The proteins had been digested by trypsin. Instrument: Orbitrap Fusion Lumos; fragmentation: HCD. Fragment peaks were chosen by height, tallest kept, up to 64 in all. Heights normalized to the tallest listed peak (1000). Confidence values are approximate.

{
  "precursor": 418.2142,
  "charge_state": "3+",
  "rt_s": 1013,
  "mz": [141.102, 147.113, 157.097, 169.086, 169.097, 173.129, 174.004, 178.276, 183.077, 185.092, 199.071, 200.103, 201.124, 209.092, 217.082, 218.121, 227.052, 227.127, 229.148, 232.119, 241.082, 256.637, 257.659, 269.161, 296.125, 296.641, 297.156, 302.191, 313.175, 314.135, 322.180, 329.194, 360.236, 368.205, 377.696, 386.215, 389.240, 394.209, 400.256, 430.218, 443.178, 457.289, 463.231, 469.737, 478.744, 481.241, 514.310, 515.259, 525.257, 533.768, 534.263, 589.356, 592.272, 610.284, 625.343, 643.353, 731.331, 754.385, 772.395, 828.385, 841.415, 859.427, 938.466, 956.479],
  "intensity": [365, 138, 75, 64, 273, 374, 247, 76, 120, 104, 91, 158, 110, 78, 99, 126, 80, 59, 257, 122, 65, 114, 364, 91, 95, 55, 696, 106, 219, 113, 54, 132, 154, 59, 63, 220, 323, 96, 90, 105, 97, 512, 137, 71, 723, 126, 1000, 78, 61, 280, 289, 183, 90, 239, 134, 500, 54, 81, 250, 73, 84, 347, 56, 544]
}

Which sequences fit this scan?
PAQPSEEGPGRK
Estimated confidence: 0.99

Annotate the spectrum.
141.102 -> a2, 147.113 -> y1, 157.097 -> int PS-CO, 169.097 -> b2, 185.092 -> int PS, 199.071 -> int SE-H2O, 200.103 -> int AQ, 217.082 -> int SE, 229.148 -> y4^2, 257.659 -> y5^2, 269.161 -> a3, 296.125 -> int PSE-H2O, 297.156 -> b3, 313.175 -> y6-H2O^2, 314.135 -> int PSE, 322.180 -> y6^2, 360.236 -> y3, 368.205 -> int GPGR, 377.696 -> y7-H2O^2, 394.209 -> b4, 430.218 -> y8^2, 443.178 -> int PSEE, 457.289 -> y4, 463.231 -> b5-H2O, 469.737 -> y9-H2O^2, 478.744 -> y9^2, 481.241 -> b5, 514.310 -> y5, 533.768 -> y10-H2O^2, 534.263 -> y10-NH3^2, 592.272 -> b6-H2O, 610.284 -> b6, 625.343 -> y6-H2O, 643.353 -> y6, 754.385 -> y7-H2O, 772.395 -> y7, 841.415 -> y8-H2O, 859.427 -> y8, 938.466 -> y9-H2O, 956.479 -> y9